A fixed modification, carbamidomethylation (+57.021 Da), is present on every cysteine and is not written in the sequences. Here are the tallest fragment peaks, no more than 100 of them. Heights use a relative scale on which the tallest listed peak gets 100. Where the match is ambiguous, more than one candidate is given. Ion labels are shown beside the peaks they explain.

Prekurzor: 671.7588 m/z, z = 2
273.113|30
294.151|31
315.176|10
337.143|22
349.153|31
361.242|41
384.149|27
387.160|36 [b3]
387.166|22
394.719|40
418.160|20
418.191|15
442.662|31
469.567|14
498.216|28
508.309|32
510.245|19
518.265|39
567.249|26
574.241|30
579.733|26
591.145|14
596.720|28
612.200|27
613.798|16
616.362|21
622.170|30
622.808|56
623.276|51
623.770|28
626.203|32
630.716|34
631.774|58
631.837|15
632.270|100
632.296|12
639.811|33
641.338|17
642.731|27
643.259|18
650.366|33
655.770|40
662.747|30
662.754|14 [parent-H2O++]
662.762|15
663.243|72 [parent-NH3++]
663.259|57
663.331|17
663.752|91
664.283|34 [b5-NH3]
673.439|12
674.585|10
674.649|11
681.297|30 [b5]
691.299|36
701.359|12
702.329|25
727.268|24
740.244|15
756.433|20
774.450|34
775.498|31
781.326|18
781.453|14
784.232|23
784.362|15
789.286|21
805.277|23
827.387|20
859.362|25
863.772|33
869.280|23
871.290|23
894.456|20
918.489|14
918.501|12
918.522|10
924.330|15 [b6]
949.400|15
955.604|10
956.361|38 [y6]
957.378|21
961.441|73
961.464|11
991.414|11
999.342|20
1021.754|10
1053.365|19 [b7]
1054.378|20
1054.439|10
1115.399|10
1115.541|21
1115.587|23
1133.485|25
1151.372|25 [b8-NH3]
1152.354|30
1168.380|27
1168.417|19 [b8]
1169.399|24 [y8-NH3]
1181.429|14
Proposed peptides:
1) RDDFFY[+79.9663]EDR 0.90
Calculated mass: 1341.5027 Da; Precursor mass error: +0.3 ppm; Backbone bonds with an ion: 5 of 8; Protein match: RNA-binding protein 7 (RBM7, Q9Y580); Protein positions: 232-240; Observed mass: 1341.503 Da

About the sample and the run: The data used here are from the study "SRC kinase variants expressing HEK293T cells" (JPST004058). Source organism: Homo sapiens. Digestion of the proteins employed trypsin.